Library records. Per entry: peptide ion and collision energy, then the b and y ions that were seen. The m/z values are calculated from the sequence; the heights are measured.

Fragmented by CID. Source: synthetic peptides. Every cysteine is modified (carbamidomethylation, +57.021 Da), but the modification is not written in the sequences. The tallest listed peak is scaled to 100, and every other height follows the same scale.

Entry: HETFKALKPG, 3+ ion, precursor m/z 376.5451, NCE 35
173.092 | 39 [y2]
184.582 | 2 [b3^2+]
243.158 | 23 [y5^2+]
267.109 | 31 [b2]
301.187 | 30 [y3]
307.205 | 15 [y6^2+]
322.164 | 6 [b5^2+]
357.682 | 43 [b6^2+]
368.156 | 14 [b3]
380.739 | 1 [y7^2+]
414.271 | 40 [y4]
431.263 | 14 [y8^2+]
478.272 | 27 [b8^2+]
485.308 | 100 [y5]
495.785 | 24 [y9^2+]
515.225 | 45 [b4]
526.798 | 2 [b9^2+]
613.403 | 6 [y6]
643.320 | 19 [b5]
827.441 | 7 [b7]

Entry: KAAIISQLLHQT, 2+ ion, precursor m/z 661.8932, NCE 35
248.124 | 5 [y2]
271.176 | 2 [b3]
356.721 | 3 [b7^2+]
384.261 | 10 [b4]
385.183 | 20 [y3]
469.805 | 5 [b9^2+]
497.345 | 17 [b5]
498.267 | 10 [y4]
538.335 | 23 [b10^2+]
584.377 | 5 [b6]
597.846 | 1 [y11^2+]
602.364 | 100 [b11^2+]
611.351 | 14 [y5]
712.435 | 6 [b7]
739.410 | 4 [y6]
825.519 | 13 [b8]
826.442 | 37 [y7]
938.603 | 40 [b9]
939.526 | 44 [y8]
1052.610 | 6 [y9]
1075.662 | 32 [b10]
1123.647 | 9 [y10]
1194.684 | 10 [y11]

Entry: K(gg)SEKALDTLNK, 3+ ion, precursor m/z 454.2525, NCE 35
147.113 | 2 [y1]
187.624 | 1 [y3^2+]
238.147 | 3 [y4^2+]
261.156 | 6 [y2]
294.161 | 1 [b4^2+]
295.661 | 4 [y5^2+]
329.680 | 12 [b5^2+]
330.177 | 9 [b2]
352.203 | 8 [y6^2+]
374.240 | 11 [y3]
386.222 | 58 [b6^2+]
387.721 | 5 [y7^2+]
443.735 | 36 [b7^2+]
459.220 | 4 [b3]
475.287 | 42 [y4]
494.259 | 12 [b8^2+]
516.290 | 9 [y9^2+]
550.801 | 16 [b9^2+]
559.806 | 24 [y10^2+]
587.315 | 23 [b4]
590.314 | 100 [y5]
607.822 | 6 [b10^2+]
658.352 | 19 [b5]
703.398 | 17 [y6]
771.436 | 7 [b6]
774.436 | 10 [y7]
886.463 | 2 [b7]

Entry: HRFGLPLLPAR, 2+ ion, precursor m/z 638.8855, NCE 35
246.156 | 1 [y2]
294.167 | 21 [b2]
343.209 | 14 [y3]
354.701 | 3 [b6^2+]
390.261 | 1 [y7^2+]
411.243 | 7 [b7^2+]
441.236 | 2 [b3]
456.293 | 5 [y4]
467.785 | 7 [b8^2+]
492.305 | 3 [y9^2+]
498.257 | 3 [b4]
516.311 | 8 [b9^2+]
551.830 | 6 [b10^2+]
569.377 | 4 [y5]
570.356 | 26 [y10^2+]
611.341 | 28 [b5]
666.430 | 40 [y6]
708.394 | 3 [b6]
779.514 | 7 [y7]
821.478 | 10 [b7]
836.535 | 27 [y8]
934.562 | 59 [b8]
983.604 | 100 [y9]
1031.615 | 1 [b9]
1102.652 | 25 [b10]

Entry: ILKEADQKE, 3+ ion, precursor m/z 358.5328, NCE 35
148.060 | 2 [y1]
227.175 | 12 [b2]
242.660 | 2 [b4^2+]
278.179 | 2 [b5^2+]
335.692 | 9 [b6^2+]
404.214 | 9 [y3]
424.211 | 72 [y7^2+]
463.769 | 3 [b8^2+]
480.753 | 100 [y8^2+]
519.241 | 2 [y4]
719.321 | 2 [y6]

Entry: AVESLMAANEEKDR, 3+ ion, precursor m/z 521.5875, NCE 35
171.113 | 4 [b2]
300.155 | 1 [b3]
431.207 | 2 [y7^2+]
466.725 | 5 [y8^2+]
500.271 | 3 [b5]
532.245 | 11 [y9^2+]
588.788 | 5 [y10^2+]
631.312 | 1 [b6]
632.304 | 19 [y11^2+]
696.825 | 100 [y12^2+]
746.359 | 1 [y13^2+]